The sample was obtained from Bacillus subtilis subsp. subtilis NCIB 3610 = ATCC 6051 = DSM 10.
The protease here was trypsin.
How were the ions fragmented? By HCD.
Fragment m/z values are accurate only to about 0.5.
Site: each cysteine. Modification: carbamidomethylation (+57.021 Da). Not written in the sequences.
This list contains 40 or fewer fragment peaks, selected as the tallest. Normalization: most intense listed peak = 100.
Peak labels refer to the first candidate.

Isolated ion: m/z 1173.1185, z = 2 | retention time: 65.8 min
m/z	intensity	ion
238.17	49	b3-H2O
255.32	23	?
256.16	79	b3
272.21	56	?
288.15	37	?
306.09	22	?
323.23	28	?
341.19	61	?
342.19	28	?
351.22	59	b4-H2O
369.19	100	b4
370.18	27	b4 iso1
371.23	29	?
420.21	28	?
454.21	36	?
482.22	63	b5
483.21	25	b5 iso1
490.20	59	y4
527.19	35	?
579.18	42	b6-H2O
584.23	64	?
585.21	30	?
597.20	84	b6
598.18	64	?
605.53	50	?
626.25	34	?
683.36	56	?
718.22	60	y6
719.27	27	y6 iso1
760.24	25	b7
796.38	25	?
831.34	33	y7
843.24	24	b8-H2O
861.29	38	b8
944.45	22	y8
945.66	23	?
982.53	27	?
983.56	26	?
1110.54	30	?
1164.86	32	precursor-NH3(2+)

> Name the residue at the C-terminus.
R = arginine.

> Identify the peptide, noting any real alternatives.
1. PASLLDYTPDNTLLILDEVSR | 99%